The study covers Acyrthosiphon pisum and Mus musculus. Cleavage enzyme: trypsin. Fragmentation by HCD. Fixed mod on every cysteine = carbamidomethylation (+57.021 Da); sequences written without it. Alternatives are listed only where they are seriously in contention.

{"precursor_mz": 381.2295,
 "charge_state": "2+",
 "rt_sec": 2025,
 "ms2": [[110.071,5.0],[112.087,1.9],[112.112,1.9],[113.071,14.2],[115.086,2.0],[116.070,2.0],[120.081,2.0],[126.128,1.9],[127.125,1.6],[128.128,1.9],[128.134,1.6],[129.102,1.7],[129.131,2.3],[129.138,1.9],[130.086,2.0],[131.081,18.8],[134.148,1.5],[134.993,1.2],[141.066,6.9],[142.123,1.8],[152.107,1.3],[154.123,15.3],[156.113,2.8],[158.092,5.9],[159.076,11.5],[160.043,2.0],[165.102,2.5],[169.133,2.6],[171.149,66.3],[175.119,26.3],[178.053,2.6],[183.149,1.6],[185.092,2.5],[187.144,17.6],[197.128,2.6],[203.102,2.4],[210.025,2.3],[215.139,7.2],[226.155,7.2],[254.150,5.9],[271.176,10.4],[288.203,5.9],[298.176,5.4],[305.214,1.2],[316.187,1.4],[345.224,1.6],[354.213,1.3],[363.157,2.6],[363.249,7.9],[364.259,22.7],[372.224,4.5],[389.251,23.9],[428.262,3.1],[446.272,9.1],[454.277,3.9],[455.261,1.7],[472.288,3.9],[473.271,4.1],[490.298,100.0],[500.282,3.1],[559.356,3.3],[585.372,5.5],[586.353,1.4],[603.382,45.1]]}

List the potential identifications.
GTITTLR - 0.99

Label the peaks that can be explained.
112.09 → imm R-NH3
131.08 → a2
141.07 → b2-H2O
158.09 → y1-NH3
159.08 → b2
175.12 → y1
185.09 → internal-TT-H2O
187.14 → internal-TI-CO
197.13 → internal-TI-H2O
203.10 → internal-TT
215.14 → internal-TI
254.15 → b3-H2O
271.18 → y2-NH3
288.20 → y2
298.18 → internal-TIT-H2O
316.19 → internal-TIT
372.22 → prec-H2O 2+
389.25 → y3
472.29 → y4-H2O
473.27 → y4-NH3
490.30 → y4
585.37 → y5-H2O
586.35 → y5-NH3
603.38 → y5